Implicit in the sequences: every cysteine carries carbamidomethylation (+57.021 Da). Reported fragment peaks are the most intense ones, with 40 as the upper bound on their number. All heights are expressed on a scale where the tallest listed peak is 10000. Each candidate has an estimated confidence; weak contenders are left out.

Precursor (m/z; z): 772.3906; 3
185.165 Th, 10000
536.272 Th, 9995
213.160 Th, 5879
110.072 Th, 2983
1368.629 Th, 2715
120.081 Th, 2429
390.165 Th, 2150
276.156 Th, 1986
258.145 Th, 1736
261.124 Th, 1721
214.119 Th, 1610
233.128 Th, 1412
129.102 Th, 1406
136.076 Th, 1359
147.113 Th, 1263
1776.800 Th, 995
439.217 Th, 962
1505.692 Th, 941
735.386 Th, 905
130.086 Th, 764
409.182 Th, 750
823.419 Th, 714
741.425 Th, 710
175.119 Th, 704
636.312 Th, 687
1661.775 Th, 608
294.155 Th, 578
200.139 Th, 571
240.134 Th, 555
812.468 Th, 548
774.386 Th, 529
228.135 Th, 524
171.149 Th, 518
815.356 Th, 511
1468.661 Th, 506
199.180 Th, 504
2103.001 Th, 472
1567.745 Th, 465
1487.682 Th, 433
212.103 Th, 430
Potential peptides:
- LVVDLNGVHPDDAFSTVPYEK (90%)
Mods: none | Share of listed intensity explained: 83% | Cleavages seen: 9 of 20 | Organism: Spodoptera frugiperda | Neutral mass: 2314.150 Da | Order not fixed by the main ion series: L1-V2, V3-N6, G7-V8, P10-F14, S15-V17
Labelled peaks:
185.165 Th, 10000 [a2]
536.272 Th, 9995 [y4]
213.160 Th, 5879 [b2]
110.072 Th, 2983 [imm. H]
1368.629 Th, 2715 [y12]
120.081 Th, 2429 [imm. F]
390.165 Th, 2150 [internal PYE]
276.156 Th, 1986 [y2]
258.145 Th, 1736 [y2-H2O]
261.124 Th, 1721 [internal PY]
214.119 Th, 1610 [n/a]
233.128 Th, 1412 [internal PY-CO]
129.102 Th, 1406 [y1-H2O]
136.076 Th, 1359 [imm. Y]
147.113 Th, 1263 [y1]
1776.800 Th, 995 [n/a]
439.217 Th, 962 [y3]
1505.692 Th, 941 [y13]
735.386 Th, 905 [n/a]
130.086 Th, 764 [y1-NH3]
409.182 Th, 750 [n/a]
823.419 Th, 714 [y7]
741.425 Th, 710 [n/a]
175.119 Th, 704 [n/a]
636.312 Th, 687 [n/a]
1661.775 Th, 608 [y15]
294.155 Th, 578 [internal GVH]
200.139 Th, 571 [internal LN-CO]
240.134 Th, 555 [n/a]
812.468 Th, 548 [n/a]
774.386 Th, 529 [n/a]
228.135 Th, 524 [internal LN]
171.149 Th, 518 [n/a]
815.356 Th, 511 [n/a]
1468.661 Th, 506 [n/a]
199.180 Th, 504 [n/a]
2103.001 Th, 472 [y19]
1567.745 Th, 465 [n/a]
1487.682 Th, 433 [y13-H2O]
212.103 Th, 430 [n/a]

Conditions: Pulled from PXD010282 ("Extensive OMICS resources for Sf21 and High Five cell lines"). Organisms in this study: Spodoptera frugiperda and Trichoplusia ni. Sample details: strain: Sf21; material: cells; extract: tryptic peptides, high pH reversed-phase prefractionated; method: MaxQuant Andromeda peak list, HCD FTMS. Enzyme used for proteolysis: trypsin. Fragment peaks have been charge-reduced to 1+ wherever their charge could be determined.